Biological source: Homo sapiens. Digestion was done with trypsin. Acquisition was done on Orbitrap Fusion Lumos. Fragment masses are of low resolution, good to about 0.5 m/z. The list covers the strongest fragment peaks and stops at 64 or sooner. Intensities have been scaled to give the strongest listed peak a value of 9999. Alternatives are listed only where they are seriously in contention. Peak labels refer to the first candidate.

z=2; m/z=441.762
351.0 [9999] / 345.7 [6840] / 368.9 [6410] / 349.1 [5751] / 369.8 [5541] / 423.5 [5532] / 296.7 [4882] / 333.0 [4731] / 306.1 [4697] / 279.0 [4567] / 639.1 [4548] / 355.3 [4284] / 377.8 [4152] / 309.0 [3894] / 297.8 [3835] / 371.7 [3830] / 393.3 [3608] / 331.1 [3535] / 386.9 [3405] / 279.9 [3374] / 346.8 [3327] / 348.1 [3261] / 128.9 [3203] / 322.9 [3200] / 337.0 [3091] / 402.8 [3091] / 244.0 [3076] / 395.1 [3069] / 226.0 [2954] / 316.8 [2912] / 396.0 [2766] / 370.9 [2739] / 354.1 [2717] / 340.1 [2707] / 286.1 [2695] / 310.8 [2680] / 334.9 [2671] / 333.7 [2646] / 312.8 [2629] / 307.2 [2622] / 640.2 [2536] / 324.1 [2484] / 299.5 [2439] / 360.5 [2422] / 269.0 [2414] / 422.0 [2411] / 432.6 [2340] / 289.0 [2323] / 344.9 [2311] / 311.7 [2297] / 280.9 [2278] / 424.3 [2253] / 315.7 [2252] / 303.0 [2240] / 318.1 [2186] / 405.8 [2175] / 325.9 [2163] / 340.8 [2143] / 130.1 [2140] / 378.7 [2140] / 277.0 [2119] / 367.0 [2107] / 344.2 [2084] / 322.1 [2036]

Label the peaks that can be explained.
639.1 (b6), 377.8 (y6++), 128.9 (b2), 244.0 (y2), 226.0 (b3), 432.6 (p-H2O++)

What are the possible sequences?
AGPEKRPK (prob. 98%)